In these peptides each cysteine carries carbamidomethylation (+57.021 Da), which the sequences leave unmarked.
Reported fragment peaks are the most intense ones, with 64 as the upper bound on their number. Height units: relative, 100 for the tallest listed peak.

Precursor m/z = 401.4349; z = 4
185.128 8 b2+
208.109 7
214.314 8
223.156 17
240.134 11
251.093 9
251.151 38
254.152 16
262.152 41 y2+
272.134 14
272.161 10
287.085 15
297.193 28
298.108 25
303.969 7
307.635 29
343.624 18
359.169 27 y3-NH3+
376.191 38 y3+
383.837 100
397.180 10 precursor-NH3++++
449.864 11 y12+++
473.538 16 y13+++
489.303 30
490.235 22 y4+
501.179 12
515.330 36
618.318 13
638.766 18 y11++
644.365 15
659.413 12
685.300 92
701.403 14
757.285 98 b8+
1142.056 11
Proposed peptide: ALAAGGYDVEKNNSR, carrying a calcium ion in place of two protons (+37.947 Da) at an undetermined site
P(correct): 0.90
Other possibilities: none in contention
Source protein: Histone H1.5 (H1-5, P16401); Protein positions: 68-82; Taxon: Homo sapiens

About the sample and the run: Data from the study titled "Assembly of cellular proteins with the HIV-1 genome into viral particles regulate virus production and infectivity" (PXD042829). Sample origin: Homo sapiens. Recorded for this sample: strain: Jurkat Flp-In T-REx; material: GFP-trap immunoprecipitate from cell lysate. The peptides come from proteins digested with trypsin. The data come from Q Exactive. The peak lists were processed by MaxQuant, which moves fragments of known charge to their 1+ m/z.